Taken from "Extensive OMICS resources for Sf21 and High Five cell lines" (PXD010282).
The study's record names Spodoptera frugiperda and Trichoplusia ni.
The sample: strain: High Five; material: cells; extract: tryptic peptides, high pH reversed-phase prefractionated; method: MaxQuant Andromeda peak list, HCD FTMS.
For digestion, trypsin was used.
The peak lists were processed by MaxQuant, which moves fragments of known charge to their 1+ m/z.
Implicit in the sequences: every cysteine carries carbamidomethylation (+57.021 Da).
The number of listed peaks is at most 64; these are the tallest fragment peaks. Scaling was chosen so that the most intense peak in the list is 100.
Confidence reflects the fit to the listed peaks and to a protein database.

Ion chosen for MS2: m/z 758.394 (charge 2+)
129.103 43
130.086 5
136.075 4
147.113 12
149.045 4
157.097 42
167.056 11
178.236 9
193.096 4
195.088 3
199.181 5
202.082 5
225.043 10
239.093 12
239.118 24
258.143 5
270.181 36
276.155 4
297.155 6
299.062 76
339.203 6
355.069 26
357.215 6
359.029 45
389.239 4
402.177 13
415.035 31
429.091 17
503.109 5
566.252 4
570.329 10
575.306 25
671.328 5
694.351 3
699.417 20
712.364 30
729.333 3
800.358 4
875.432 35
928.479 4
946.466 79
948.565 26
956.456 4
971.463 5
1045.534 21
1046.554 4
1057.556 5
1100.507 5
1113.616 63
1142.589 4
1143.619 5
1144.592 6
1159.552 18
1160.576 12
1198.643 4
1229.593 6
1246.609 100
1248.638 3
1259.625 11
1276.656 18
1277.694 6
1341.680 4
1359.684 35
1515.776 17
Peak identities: y1 (147.113), y2 (276.155), y3 (389.239), y5 (575.306), y6 (712.364), y7 (875.432), y8 (946.466), y9 (1045.534), y11 (1246.609), y12 (1359.684), b1 (157.097), b2 (270.181), b3 (357.215), b5 (570.329), y1-NH3 (130.086), y2-H2O (258.143), y6-H2O (694.351), y11-NH3 (1229.593), y12-H2O (1341.680), b3-H2O (339.203), a1 (129.103), prec (1515.776), HG internal (195.088), SN internal (202.082), Imm-Y (136.075)
Suggested sequence: [Carbamyl]-IISNVAYHGELEK
Assignment confidence: 80%
Observed mass: 1514.773 Da